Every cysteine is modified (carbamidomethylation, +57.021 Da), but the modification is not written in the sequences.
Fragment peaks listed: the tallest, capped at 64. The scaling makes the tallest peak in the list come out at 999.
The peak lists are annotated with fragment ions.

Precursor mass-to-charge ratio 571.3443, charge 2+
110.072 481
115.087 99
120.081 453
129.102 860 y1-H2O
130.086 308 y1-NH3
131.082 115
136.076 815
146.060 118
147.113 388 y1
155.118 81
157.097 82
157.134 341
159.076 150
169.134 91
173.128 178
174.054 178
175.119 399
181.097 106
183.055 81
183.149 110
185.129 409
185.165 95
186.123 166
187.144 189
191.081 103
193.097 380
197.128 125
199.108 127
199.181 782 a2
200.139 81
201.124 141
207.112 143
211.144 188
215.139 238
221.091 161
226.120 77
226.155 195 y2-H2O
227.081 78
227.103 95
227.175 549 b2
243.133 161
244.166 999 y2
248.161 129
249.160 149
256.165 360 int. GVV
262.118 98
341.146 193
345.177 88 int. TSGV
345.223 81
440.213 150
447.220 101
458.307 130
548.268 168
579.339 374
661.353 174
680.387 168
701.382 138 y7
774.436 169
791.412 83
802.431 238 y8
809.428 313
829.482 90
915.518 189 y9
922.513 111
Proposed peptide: LLITSGVVDPK, secure, 99%
Mods: none
Bonds covered: 5 of 10
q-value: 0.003
Order taken from the database: S5-D9

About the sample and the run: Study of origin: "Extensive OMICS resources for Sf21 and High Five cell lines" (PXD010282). Species listed for the study: Spodoptera frugiperda and Trichoplusia ni. Recorded for this sample: strain: Sf21; material: cells; extract: tryptic peptides, high pH reversed-phase prefractionated; method: MaxQuant Andromeda peak list, HCD FTMS. Proteolysis: trypsin. Where isotope peaks gave a fragment's charge, it was converted to its singly charged m/z.